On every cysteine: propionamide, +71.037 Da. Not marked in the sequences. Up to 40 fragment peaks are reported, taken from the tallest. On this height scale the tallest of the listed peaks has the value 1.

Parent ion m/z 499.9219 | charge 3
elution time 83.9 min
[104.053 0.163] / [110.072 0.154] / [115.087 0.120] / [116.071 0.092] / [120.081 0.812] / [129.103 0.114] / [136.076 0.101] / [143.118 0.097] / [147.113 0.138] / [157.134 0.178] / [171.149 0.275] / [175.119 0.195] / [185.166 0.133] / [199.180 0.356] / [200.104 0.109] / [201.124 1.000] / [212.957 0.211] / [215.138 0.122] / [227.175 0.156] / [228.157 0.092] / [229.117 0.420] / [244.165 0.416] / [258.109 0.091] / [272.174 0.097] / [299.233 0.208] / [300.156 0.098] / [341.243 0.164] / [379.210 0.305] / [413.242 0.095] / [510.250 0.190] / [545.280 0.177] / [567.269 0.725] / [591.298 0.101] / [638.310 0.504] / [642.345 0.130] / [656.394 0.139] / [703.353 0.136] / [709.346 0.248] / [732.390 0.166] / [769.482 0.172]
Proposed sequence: LTVQEAFAAGMFGR [99%]
Mods: none | Precursor error: -0.5 ppm | Backbone bonds with an ion: 8 of 13 | From protein: Epiplakin 1 (EPPK1, A0A3Q1LMV9) | Protein positions: 1622-1635 | Species: Bos taurus | Measured neutral mass: 1496.744 Da | Stretches of unproven order: L1-T2, V3-A6, F12-G13
Peaks accounted for:
[104.053 0.163] imm. M / [110.072 0.154] n/a / [115.087 0.120] n/a / [116.071 0.092] n/a / [120.081 0.812] imm. F / [129.103 0.114] n/a / [136.076 0.101] n/a / [143.118 0.097] n/a / [147.113 0.138] n/a / [157.134 0.178] n/a / [171.149 0.275] n/a / [175.119 0.195] y1 / [185.166 0.133] n/a / [199.180 0.356] n/a / [200.104 0.109] int AAG / [201.124 1.000] n/a / [212.957 0.211] n/a / [215.138 0.122] b2 / [227.175 0.156] n/a / [228.157 0.092] n/a / [229.117 0.420] n/a / [244.165 0.416] n/a / [258.109 0.091] n/a / [272.174 0.097] n/a / [299.233 0.208] n/a / [300.156 0.098] n/a / [341.243 0.164] n/a / [379.210 0.305] y3 / [413.242 0.095] n/a / [510.250 0.190] y4 / [545.280 0.177] n/a / [567.269 0.725] y5 / [591.298 0.101] n/a / [638.310 0.504] y6 / [642.345 0.130] b6 / [656.394 0.139] n/a / [703.353 0.136] n/a / [709.346 0.248] y7 / [732.390 0.166] n/a / [769.482 0.172] n/a

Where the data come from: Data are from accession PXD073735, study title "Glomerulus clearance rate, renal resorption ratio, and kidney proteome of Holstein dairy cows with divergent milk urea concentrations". The origin of the sample is Bos taurus. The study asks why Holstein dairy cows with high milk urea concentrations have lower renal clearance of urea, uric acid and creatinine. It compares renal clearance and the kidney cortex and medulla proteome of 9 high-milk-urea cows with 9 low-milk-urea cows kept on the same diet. Experimental condition: strain: German Holstein; material: kidney cortex and medulla; medium: total mixed ration, 15% crude protein. Digestion enzyme: trypsin. The mass spectrometer was Q Exactive HF.